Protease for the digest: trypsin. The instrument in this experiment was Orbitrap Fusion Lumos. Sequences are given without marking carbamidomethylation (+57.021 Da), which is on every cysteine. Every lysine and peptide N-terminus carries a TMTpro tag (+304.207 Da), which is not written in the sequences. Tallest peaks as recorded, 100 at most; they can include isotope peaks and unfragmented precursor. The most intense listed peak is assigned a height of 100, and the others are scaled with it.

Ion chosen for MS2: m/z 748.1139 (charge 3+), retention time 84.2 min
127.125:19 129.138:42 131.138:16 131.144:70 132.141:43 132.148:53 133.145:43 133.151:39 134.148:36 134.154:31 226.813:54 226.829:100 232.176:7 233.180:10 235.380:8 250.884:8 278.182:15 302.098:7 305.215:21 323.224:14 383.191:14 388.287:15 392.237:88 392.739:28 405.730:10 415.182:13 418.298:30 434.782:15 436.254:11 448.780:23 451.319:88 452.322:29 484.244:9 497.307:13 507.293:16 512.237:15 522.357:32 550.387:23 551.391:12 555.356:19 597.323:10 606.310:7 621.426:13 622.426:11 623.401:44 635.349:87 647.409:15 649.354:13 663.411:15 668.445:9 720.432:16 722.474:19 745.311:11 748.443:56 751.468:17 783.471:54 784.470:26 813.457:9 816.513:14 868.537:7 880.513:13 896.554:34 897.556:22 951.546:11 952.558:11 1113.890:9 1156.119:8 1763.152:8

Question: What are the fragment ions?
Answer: 451.32 y1 +K | 522.36 y2 +A | 623.40 y3 +T | 722.47 y4 +V | 418.30 b1 +L | 555.36 b2 +H | 278.18 b2^2 | 668.45 b3 +L | 783.47 b4 +D | 392.24 b4^2 | 896.55 b5 +I | 448.78 b5^2 | 497.31 b6^2 +P | 302.10 int(DGE) | 383.19 int(PLDG) | 415.18 int(LDGE) | 512.24 int(PLDGE) | 305.22 cleaved tag | 127.13 tag reporter | 129.14 tag reporter | 131.14 tag reporter | 131.14 tag reporter | 132.14 tag reporter | 132.15 tag reporter | 133.15 tag reporter | 133.15 tag reporter | 134.15 tag reporter | 134.15 tag reporter | 392.74 b4^2 isotope | 452.32 y1 isotope | 784.47 b4 isotope | 897.56 b5 isotope

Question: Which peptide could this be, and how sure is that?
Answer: LHLDIPLDGELVTAK
Estimated probability: 0.99